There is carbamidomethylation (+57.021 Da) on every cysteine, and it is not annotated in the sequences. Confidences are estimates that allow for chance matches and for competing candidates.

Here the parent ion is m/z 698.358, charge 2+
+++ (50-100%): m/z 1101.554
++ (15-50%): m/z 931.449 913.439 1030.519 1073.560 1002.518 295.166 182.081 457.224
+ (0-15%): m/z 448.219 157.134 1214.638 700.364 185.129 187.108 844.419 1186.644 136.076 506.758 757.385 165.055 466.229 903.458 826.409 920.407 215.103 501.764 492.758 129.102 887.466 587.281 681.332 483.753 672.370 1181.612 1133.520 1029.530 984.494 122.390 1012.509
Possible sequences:
1. DVSRELGSSVALY (confident)
Theoretical neutral mass: 1394.7042 Da | Explained intensity: 89% | Backbone bonds with an ion: 9 of 12 | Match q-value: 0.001 | Protein: Heat shock protein 75 kDa, mitochondrial (TRAP1, Q12931) | Residues: 354-366 | Measured neutral mass: 1394.701 Da
Matched peaks: 136.08 [immonium Y], 157.13 [int. AL-CO], 182.08 [y1], 185.13 [int. AL], 187.11 [a2], 215.10 [b2], 295.17 [y2], 457.22 [b9-H2O++], 466.23 [b9++], 506.76 [b10-H2O++], 587.28 [b5], 672.37 [a6], 700.36 [b6], 757.39 [b7], 826.41 [b8-H2O], 844.42 [b8], 903.46 [a9], 913.44 [b9-H2O], 931.45 [b9], 1002.52 [a10], 1012.51 [b10-H2O], 1030.52 [b10], 1073.56 [a11], 1101.55 [b11], 1181.61 [y11], 1186.64 [a12], 1214.64 [b12]

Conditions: Source organism: Homo sapiens. enzyme=chymotrypsin. For these measurements the instrument was Orbitrap Eclipse and fragmentation was done by HCD.